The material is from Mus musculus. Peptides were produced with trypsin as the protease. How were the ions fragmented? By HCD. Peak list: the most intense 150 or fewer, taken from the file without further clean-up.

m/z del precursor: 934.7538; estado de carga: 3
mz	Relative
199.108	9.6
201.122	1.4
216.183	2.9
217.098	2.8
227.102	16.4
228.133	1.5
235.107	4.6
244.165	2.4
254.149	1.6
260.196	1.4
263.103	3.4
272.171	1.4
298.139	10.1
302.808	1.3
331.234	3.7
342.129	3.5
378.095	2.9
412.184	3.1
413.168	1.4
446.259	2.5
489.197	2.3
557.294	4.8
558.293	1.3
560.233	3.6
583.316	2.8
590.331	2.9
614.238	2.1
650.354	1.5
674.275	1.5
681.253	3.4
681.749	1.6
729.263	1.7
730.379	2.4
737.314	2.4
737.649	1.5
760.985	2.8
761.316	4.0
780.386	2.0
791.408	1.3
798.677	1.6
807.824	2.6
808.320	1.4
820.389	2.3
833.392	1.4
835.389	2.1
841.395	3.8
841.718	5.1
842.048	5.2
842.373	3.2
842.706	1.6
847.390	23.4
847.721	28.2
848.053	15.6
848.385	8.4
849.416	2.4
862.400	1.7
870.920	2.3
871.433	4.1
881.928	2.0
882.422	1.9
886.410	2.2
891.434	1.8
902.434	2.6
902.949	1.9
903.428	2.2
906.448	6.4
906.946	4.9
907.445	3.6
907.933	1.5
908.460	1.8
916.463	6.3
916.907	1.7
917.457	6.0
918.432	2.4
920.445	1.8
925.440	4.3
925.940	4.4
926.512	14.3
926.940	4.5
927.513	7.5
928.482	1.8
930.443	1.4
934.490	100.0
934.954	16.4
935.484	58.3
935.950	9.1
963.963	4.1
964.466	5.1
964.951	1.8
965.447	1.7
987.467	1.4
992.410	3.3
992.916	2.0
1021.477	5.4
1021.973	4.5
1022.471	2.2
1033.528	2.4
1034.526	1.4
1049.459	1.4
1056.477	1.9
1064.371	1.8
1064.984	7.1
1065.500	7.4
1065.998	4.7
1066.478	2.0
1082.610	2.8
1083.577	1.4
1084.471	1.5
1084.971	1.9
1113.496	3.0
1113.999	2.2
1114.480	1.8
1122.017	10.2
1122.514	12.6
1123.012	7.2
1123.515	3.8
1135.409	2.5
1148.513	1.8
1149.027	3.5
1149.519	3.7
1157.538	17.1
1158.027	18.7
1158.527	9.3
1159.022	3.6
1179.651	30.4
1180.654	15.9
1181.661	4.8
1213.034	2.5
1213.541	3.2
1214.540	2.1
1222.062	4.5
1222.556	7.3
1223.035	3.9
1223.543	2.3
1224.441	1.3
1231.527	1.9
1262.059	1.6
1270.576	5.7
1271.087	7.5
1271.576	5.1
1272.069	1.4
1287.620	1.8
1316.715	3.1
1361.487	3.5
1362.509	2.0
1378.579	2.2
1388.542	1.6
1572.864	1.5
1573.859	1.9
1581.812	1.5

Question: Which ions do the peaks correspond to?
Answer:
260.20  y2 +LK
331.23  y3 +A
446.26  y4 +D
583.32  y5 +H
730.38  y6 +F
926.51  y8 +PV
1082.61  y10 +GV
1179.65  y11 +P
590.33  y11^2+
1316.72  y12 +H
870.92  y15^2+ +C(cam)TY
906.45  y16^2+ +A
963.96  y17^2+ +D
1021.48  y18^2+ +D
1064.98  y19^2+ +S
1122.02  y20^2+ +N
1157.54  y21^2+ +A
1222.06  y22^2+ +E
1270.58  y23^2+ +P
847.39  y23^3+
263.10  b2 +FD
489.20  b4 +PE
560.23  b5 +A
674.28  b6 +N
650.35  y12-NH3^2+
862.40  y15-NH3^2+
1056.48  y19-NH3^2+
1113.50  y20-NH3^2+
1148.51  y21-H2O^2+
1149.03  y21-NH3^2+
1213.03  y22-H2O^2+
1262.06  y23-NH3^2+
235.11  a2
199.11  internal-PE-CO
227.10  internal-PE
254.15  internal-PGV
298.14  internal-PEA
342.13  internal-DPE
412.18  internal-PEAN
413.17  internal-DPEA
614.24  internal-PEANSD
847.72  y23^3+ iso1
848.05  y23^3+ iso2
848.39  y23^3+ iso3
906.95  y16^2+ iso1
907.45  y16^2+ iso2
927.51  y8 iso1
964.47  y17^2+ iso1
1021.97  y18^2+ iso1
1022.47  y18^2+ iso2
1114.00  y20-NH3^2+ iso1
1122.51  y20^2+ iso1
1123.01  y20^2+ iso2
1123.52  y20^2+ iso3
1149.52  y21-NH3^2+ iso1
1180.65  y11 iso1
1181.66  y11 iso2
1213.54  y22-H2O^2+ iso1
1222.56  y22^2+ iso1
1271.09  y23^2+ iso1

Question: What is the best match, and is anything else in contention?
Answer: FDPEANSDDAC(cam)TYHPGVPVFHDALK
Posterior probability: 0.99